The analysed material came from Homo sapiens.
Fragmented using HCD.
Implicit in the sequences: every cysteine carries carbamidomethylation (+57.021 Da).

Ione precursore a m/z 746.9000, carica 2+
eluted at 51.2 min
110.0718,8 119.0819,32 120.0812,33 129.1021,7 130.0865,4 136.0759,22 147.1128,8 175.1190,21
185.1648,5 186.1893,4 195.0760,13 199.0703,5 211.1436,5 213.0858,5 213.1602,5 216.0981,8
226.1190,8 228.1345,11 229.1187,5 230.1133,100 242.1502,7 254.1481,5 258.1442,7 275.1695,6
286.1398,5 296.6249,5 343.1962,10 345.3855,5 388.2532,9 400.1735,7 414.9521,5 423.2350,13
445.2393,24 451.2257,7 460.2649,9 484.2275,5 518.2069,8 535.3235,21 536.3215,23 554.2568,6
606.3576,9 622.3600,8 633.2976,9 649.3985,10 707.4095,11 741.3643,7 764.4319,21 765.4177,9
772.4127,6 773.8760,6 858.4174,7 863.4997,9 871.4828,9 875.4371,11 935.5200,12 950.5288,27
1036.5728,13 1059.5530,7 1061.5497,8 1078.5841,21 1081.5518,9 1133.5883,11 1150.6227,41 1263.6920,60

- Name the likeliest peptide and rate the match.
  TQLNTDLTAFLQK 99%

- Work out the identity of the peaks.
  b2 = 230.11, y11 = 1263.69, y10 = 1150.62, Imm-F = 120.08, y4 = 535.32, y9 = 1036.57, y8 = 935.52, y6 = 707.41, y10-17 = 1133.59, int LN = 228.13, b3 = 343.20, y3 = 388.25, y5 = 606.36, int NT = 216.10, y1 = 147.11, int QL = 242.15, y2-17 = 258.14, y1-18 = 129.10, y2 = 275.17, b2-17 = 213.09, int DL = 229.12, y1-17 = 130.09